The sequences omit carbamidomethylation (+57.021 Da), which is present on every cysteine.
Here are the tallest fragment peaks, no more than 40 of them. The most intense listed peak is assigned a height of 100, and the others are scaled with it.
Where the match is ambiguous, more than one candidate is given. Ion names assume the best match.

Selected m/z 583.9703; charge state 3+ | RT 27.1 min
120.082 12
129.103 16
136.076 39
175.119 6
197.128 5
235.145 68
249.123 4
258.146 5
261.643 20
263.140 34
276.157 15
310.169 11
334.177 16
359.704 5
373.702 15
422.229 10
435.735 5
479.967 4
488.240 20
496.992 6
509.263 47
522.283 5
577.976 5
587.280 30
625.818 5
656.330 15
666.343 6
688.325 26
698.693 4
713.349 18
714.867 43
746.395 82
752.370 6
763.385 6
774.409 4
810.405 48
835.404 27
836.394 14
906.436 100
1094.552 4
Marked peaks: 129.10 = y1-H2O, 197.13 = a2, 258.15 = y2-H2O, 276.16 = y2, 373.70 = b8 2+, 422.23 = b9 2+, 488.24 = y4, 509.26 = y16 3+, 522.28 = int(PPGRGG), 656.33 = y6, 666.34 = y14 2+, 713.35 = y7, 714.87 = y15 2+, 746.40 = b8, 763.39 = y16 2+, 810.41 = y8
Peptide candidates:
* (pyro)-QLPPGRGGPPPGPAPDEK (99%)
Mods: cyclisation to pyroglutamate on the N-terminus; Chemical formula: C78H120N22O24; Error: +2.6 ppm; Intensity explained: 44%; Cleavages seen: 10 of 17; Species: Homo sapiens; Neutral mass: 1748.889 Da; Order not fixed by the main ion series: Q1-L2, G5-G8, P13-A14, P15-D16, E17-K18

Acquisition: Derived from Homo sapiens. Ions fragmented via HCD.